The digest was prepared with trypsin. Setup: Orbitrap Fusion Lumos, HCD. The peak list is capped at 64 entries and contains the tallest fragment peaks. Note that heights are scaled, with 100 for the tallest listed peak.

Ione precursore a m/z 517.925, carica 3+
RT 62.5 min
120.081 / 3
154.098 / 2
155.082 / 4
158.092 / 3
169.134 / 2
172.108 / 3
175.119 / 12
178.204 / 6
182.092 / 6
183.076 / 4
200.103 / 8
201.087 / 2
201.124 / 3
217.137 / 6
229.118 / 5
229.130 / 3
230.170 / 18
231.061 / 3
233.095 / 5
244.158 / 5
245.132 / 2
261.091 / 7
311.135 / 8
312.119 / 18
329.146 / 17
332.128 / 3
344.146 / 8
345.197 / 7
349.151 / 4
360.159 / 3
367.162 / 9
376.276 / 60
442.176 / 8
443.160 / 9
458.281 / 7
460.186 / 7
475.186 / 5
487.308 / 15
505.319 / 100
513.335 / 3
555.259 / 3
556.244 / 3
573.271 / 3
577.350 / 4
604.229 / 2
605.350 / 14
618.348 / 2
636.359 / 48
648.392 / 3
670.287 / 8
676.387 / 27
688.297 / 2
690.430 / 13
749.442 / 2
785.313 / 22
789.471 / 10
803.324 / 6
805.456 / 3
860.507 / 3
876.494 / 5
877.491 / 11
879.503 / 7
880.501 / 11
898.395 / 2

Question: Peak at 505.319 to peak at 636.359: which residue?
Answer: That is a gap of 131.040, so it matches methionine (M) (residue mass 131.040).

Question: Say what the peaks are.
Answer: 376.276 -> y1, 505.319 -> y2, 636.359 -> y3, 749.442 -> y4, 200.103 -> b2, 329.146 -> b3, 460.186 -> b4, 573.271 -> b5, 688.297 -> b6, 803.324 -> b7, 487.308 -> y2-H2O, 244.158 -> y2-H2O^2, 618.348 -> y3-H2O, 182.092 -> b2-H2O, 183.076 -> b2-NH3, 311.135 -> b3-H2O, 312.119 -> b3-NH3, 442.176 -> b4-H2O, 443.160 -> b4-NH3, 555.259 -> b5-H2O, 556.244 -> b5-NH3, 670.287 -> b6-H2O, 785.313 -> b7-H2O, 898.395 -> b8-H2O, 172.108 -> a2, 201.087 -> AE internal, 201.124 -> LD-CO internal, 217.137 -> ML-CO internal, 229.118 -> LD internal, 231.061 -> DD internal, 233.095 -> EM-CO internal, 245.132 -> ML internal, 261.091 -> EM internal, 332.128 -> AEM internal, 344.146 -> LDD internal, 360.159 -> MLD internal, 475.186 -> MLDD internal, 230.170 -> tag ion

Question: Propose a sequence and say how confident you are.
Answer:
  QAEMLDDLMEK[TMT6plex] (very high)